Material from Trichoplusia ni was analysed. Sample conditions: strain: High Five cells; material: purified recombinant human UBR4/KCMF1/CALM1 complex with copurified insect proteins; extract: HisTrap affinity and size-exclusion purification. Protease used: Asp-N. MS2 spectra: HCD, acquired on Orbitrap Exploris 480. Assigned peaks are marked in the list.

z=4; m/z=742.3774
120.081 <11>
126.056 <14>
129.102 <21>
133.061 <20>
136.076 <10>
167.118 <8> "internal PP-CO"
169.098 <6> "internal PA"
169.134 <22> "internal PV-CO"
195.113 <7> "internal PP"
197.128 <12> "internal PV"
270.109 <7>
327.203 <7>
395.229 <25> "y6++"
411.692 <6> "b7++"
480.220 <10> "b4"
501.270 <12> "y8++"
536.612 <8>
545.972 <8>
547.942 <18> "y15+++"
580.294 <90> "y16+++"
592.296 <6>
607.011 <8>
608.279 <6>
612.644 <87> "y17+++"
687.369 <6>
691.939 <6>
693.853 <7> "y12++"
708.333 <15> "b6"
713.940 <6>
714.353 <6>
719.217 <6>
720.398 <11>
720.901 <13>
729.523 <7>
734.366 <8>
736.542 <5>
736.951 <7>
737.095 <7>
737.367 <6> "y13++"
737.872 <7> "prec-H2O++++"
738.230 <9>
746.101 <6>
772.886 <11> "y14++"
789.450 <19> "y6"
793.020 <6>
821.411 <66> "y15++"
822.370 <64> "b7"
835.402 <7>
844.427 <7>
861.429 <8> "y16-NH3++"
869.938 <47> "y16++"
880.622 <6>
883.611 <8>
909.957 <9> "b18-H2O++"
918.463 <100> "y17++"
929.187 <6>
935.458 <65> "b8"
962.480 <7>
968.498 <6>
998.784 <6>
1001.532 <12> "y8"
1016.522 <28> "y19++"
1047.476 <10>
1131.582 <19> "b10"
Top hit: DVHQDLNIPVPPPASAANEPN(deam)AKRQRM [90%]
Calculated mass: 2965.4828 Da
Bond coverage: 12 of 26
Species: Trichoplusia ni
Residues whose order the peaks leave open: D1-Q4, D5-L6, P9-V10, A16-E19, P20-N21, A22-M27